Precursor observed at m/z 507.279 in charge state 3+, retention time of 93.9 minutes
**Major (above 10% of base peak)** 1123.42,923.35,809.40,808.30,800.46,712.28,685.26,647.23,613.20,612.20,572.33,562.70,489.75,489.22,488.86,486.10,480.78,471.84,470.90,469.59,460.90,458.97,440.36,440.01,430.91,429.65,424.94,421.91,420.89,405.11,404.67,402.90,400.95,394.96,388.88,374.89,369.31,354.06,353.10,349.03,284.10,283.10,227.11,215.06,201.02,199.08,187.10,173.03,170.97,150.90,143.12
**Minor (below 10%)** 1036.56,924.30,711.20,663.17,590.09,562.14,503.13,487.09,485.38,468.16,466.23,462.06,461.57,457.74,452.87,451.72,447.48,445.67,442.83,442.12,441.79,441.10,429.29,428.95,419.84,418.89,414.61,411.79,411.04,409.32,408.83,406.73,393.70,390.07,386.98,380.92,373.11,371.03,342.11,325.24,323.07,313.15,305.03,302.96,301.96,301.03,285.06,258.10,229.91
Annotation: 440.01 y3, 612.20 y5, 711.20 y6, 808.30 y7, 404.67 y7^2+, 923.35 y8, 1036.56 y9, 1123.42 y10, 562.70 y10^2+, 647.23 y12^2+, 227.11 b2, 284.10 b3, 712.28 b7, 466.23 b5-H2O, 199.08 a2, 613.20 y5 isotope, 924.30 y8 isotope
Best hit: IIGLSIDPVGDHQR
Probability correct: 0.99
Formula: C66H110N20O21
Matched intensity: 31%
Bond coverage: 9 of 13
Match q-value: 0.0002
From protein: Peroxiredoxin (H16_B2239, Q0JZ03)
Order taken from the database: G10-D11, H12-R14

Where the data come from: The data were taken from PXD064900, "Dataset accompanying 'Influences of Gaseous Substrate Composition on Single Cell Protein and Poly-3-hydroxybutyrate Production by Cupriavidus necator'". Species: Cupriavidus necator H16. Experimental condition: strain: H16 (ATCC 17699); material: cell pellet; medium: defined minimal medium DSM 55 modified. The digestion used trypsin. The experiment used Orbitrap Fusion Lumos as its mass spectrometer. Expect fragment mass errors of up to 0.5 m/z.